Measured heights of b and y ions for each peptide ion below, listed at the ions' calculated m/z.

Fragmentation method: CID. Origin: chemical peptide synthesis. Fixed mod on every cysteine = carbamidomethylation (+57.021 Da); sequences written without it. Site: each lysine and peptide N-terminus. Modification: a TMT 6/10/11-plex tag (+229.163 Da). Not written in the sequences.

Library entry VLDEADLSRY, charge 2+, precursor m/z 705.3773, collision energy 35
329.24 ; intensité 14 = b1
338.18 ; intensité 1 = y2
425.21 ; intensité 3 = y3
442.32 ; intensité 10 = b2
538.30 ; intensité 93 = y4
557.35 ; intensité 69 = b3
614.84 ; intensité 39 = b9++
653.33 ; intensité 3 = y5
686.39 ; intensité 18 = b4
724.36 ; intensité 16 = y6
757.43 ; intensité 7 = b5
853.41 ; intensité 55 = y7
872.46 ; intensité 100 = b6
968.43 ; intensité 12 = y8
985.54 ; intensité 10 = b7
1072.57 ; intensité 5 = b8
1081.52 ; intensité 21 = y9

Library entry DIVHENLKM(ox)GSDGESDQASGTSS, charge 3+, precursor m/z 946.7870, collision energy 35
345.20 ; intensité 19 = b1
347.71 ; intensité 1 = b4++
412.23 ; intensité 2 = b5++
438.18 ; intensité 6 = y5
458.28 ; intensité 9 = b2
469.25 ; intensité 7 = b6++
509.22 ; intensité 5 = y6
525.79 ; intensité 5 = b7++
557.35 ; intensité 12 = b3
637.28 ; intensité 10 = y7
694.41 ; intensité 13 = b4
704.42 ; intensité 33 = b8++
752.31 ; intensité 3 = y8
777.94 ; intensité 50 = b9++
806.45 ; intensité 10 = b10++
823.45 ; intensité 9 = b5
839.34 ; intensité 5 = y9
849.97 ; intensité 17 = b11++
894.89 ; intensité 24 = y16++
907.48 ; intensité 100 = b12++
935.99 ; intensité 3 = b13++
968.38 ; intensité 8 = y10
1000.51 ; intensité 31 = b14++
1008.45 ; intensité 2 = y18++
1025.40 ; intensité 14 = y11
1044.03 ; intensité 15 = b15++
1050.58 ; intensité 3 = b7
1072.98 ; intensité 2 = y19++
1101.54 ; intensité 64 = b16++
1140.43 ; intensité 3 = y12
1141.51 ; intensité 5 = y20++
1165.57 ; intensité 36 = b17++
1191.04 ; intensité 1 = y21++
1201.09 ; intensité 40 = b18++
1247.58 ; intensité 16 = y22++
1273.12 ; intensité 9 = b20++
1284.48 ; intensité 5 = y14
1323.64 ; intensité 1 = b21++
1431.52 ; intensité 3 = y15

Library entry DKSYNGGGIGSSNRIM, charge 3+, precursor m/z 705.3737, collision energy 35
263.14 ; intensité 2 = y2
345.20 ; intensité 22 = b1
351.73 ; intensité 4 = b2++
395.25 ; intensité 11 = b3++
419.24 ; intensité 2 = y3
467.74 ; intensité 4 = y9++
476.78 ; intensité 16 = b4++
533.80 ; intensité 51 = b5++
562.31 ; intensité 22 = b6++
590.82 ; intensité 31 = b7++
619.33 ; intensité 100 = b8++
620.32 ; intensité 24 = y5
663.32 ; intensité 9 = y13++
675.87 ; intensité 76 = b9++
747.90 ; intensité 15 = b11++
764.37 ; intensité 64 = y7
789.49 ; intensité 4 = b3
791.42 ; intensité 7 = b12++
848.44 ; intensité 15 = b13++
877.46 ; intensité 16 = y8
885.46 ; intensité 67 = y15++
926.49 ; intensité 7 = b14++
934.48 ; intensité 22 = y9
952.55 ; intensité 7 = b4
983.03 ; intensité 4 = b15++
991.50 ; intensité 9 = y10
1048.52 ; intensité 24 = y11
1066.59 ; intensité 4 = b5
1162.56 ; intensité 13 = y12
1180.64 ; intensité 4 = b7
1237.66 ; intensité 4 = b8
1325.63 ; intensité 4 = y13
1412.66 ; intensité 2 = y14

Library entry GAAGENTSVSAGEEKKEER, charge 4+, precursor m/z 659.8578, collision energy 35
287.19 ; intensité 1 = b1
304.16 ; intensité 12 = y2
358.23 ; intensité 4 = b2
383.24 ; intensité 6 = y5+++
426.26 ; intensité 12 = y6+++
429.27 ; intensité 14 = b3
433.20 ; intensité 3 = y3
469.27 ; intensité 3 = y7+++
486.29 ; intensité 11 = b4
488.28 ; intensité 4 = y8+++
511.96 ; intensité 5 = y9+++
540.97 ; intensité 18 = y10+++
574.36 ; intensité 13 = y5++
603.00 ; intensité 21 = y12+++
615.33 ; intensité 28 = b5
636.69 ; intensité 15 = y13+++
638.88 ; intensité 14 = y6++
674.70 ; intensité 13 = y14+++
703.41 ; intensité 5 = y7++
717.71 ; intensité 2 = y15+++
729.37 ; intensité 15 = b6
731.92 ; intensité 29 = y8++
735.41 ; intensité 2 = b16+++
736.72 ; intensité 1 = y16+++
760.40 ; intensité 3 = y17+++
767.44 ; intensité 18 = y9++
778.42 ; intensité 53 = b17+++
784.08 ; intensité 2 = y18+++
810.95 ; intensité 100 = y10++
821.44 ; intensité 42 = b18+++
830.42 ; intensité 5 = b7
860.49 ; intensité 46 = y11++
904.00 ; intensité 37 = y12++
917.45 ; intensité 6 = b8
923.98 ; intensité 2 = b15++
954.53 ; intensité 13 = y13++
1011.55 ; intensité 2 = y14++
1016.52 ; intensité 2 = b9
1076.07 ; intensité 1 = y15++
1104.58 ; intensité 2 = y16++
1140.10 ; intensité 2 = y17++
1360.65 ; intensité 1 = b13

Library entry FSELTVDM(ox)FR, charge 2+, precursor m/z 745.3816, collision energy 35
322.19 ; intensité 2 = y2
377.24 ; intensité 14 = b1
464.27 ; intensité 7 = b2
469.22 ; intensité 63 = y3
584.25 ; intensité 5 = y4
593.31 ; intensité 25 = b3
683.32 ; intensité 6 = y5
706.40 ; intensité 16 = b4
784.37 ; intensité 6 = y6
807.45 ; intensité 11 = b5
897.45 ; intensité 11 = y7
906.51 ; intensité 11 = b6
1021.54 ; intensité 100 = b7
1026.49 ; intensité 4 = y8
1113.52 ; intensité 14 = y9
1168.58 ; intensité 3 = b8
1315.64 ; intensité 5 = b9

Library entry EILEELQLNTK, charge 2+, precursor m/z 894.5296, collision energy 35
359.21 ; intensité 49 = b1
376.28 ; intensité 25 = y1
472.30 ; intensité 54 = b2
473.30 ; intensité 6 = y6++
477.32 ; intensité 36 = y2
585.38 ; intensité 53 = b3
591.37 ; intensité 71 = y3
704.45 ; intensité 81 = y4
714.42 ; intensité 72 = b4
715.43 ; intensité 16 = y10++
832.51 ; intensité 68 = y5
843.47 ; intensité 100 = b5
945.59 ; intensité 68 = y6
956.55 ; intensité 64 = b6
1074.64 ; intensité 61 = y7
1084.61 ; intensité 75 = b7
1197.69 ; intensité 52 = b8
1203.68 ; intensité 63 = y8
1311.74 ; intensité 21 = b9
1316.76 ; intensité 53 = y9
1412.78 ; intensité 13 = b10
1429.85 ; intensité 36 = y10

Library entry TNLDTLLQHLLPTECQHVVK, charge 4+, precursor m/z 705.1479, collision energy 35
356.24 ; intensité 4 = y4++
376.28 ; intensité 38 = y1
376.87 ; intensité 8 = y7+++
445.26 ; intensité 1 = b2
475.34 ; intensité 63 = y2
558.34 ; intensité 4 = b3
574.41 ; intensité 27 = y3
606.67 ; intensité 4 = y13+++
615.33 ; intensité 5 = y8++
633.36 ; intensité 33 = b9++
644.36 ; intensité 5 = y14+++
663.86 ; intensité 100 = y9++
673.37 ; intensité 23 = b4
682.06 ; intensité 4 = y15+++
689.90 ; intensité 50 = b10++
711.47 ; intensité 12 = y4
715.74 ; intensité 6 = y16+++
720.40 ; intensité 47 = y10++
746.44 ; intensité 44 = b11++
748.73 ; intensité 26 = b17+++
754.08 ; intensité 2 = y17+++
774.42 ; intensité 10 = b5
776.94 ; intensité 34 = y11++
781.75 ; intensité 18 = b18+++
814.77 ; intensité 3 = b19+++
829.79 ; intensité 1 = y19+++
839.53 ; intensité 3 = y5
845.47 ; intensité 31 = y12++
887.50 ; intensité 24 = b6
910.01 ; intensité 7 = b14++
966.04 ; intensité 4 = y14++
990.03 ; intensité 3 = b15++
999.56 ; intensité 4 = y6
1000.59 ; intensité 14 = b7
1054.06 ; intensité 18 = b16++
1128.60 ; intensité 23 = y7
1130.62 ; intensité 4 = y17++
1326.70 ; intensité 5 = y9
1491.87 ; intensité 2 = b11